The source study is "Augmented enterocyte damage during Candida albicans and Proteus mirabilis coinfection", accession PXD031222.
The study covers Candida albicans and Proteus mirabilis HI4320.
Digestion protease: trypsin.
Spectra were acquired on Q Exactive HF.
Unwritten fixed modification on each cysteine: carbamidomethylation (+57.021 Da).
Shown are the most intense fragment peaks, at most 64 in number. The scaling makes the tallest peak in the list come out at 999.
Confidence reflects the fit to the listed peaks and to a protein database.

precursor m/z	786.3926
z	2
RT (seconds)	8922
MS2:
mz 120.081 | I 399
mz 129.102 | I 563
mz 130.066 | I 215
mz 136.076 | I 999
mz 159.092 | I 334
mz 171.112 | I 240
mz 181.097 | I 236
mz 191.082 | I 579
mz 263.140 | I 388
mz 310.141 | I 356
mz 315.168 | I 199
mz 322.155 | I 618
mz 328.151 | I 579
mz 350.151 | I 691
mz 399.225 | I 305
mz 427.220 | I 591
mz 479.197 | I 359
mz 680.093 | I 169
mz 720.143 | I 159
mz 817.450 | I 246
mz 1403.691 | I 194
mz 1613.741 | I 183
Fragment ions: y2 +PF = 263.140 | y7 = 817.450 | b2 +YW = 350.151 | b3 +E = 479.197 | a2 = 322.155 | int(PTE-H2O) = 310.141 | int(PTE) = 328.151 | int(PTEV) = 427.220 | imm(F) = 120.081 | imm(Y) = 136.076 | imm(W) = 159.092
Hits:
#1 YWEYIPTEVKPF, 75%
Observed mass: 1570.771 Da